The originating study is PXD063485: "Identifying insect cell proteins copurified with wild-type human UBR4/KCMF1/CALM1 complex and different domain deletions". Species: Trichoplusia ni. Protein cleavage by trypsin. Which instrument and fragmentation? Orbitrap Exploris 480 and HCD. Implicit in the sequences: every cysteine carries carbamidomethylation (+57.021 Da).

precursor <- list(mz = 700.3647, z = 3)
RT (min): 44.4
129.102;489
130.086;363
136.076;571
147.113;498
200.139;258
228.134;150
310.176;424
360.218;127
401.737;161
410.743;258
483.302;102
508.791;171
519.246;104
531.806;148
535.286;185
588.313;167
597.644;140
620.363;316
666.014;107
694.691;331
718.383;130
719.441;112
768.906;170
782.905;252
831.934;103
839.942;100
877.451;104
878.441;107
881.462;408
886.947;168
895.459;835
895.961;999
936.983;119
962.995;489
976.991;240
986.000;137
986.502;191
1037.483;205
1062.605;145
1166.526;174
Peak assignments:
147.113,y1 +K
310.176,y2 +Y
535.286,y4 +PQ
877.451,y7 +GRE
1037.483,y8 +C
519.246,y8^2
1166.526,y9 +E
886.947,y14^2
228.134,b2 +NL
483.302,b4 +VR
620.363,b5 +H
360.218,b6^2 +V
410.743,b7^2 +T
1062.605,b9 +LE
531.806,b9^2
718.383,b12^2 +CGR
782.905,b13^2 +E
895.459,b15^2 +PQ
976.991,b16^2 +Y
129.102,y1-H2O
130.086,y1-NH3
878.441,y14-NH3^2
401.737,b7-H2O^2
200.139,a2
694.691,parent-NH3^3
136.076,Imm-Y
895.961,b15^2 M+1
Best candidate: NLVRHVTLECGREPQYK - very high, 99%
Chemical formula: C90H147N29O27S
Theoretical neutral mass: 2098.0742 Da
Mass error: -0.9 ppm
Share of listed intensity explained: 76%
Bonds covered: 13 of 16
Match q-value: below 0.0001
Protein: Longitudinals lacking protein, isoforms F/I/K/T-like isoform X4 (LOC113498135, A0A7E5VZX1)
Observed mass: 2098.072 Da
Stretches of unproven order: N1-L2, G11-R12, P14-Q15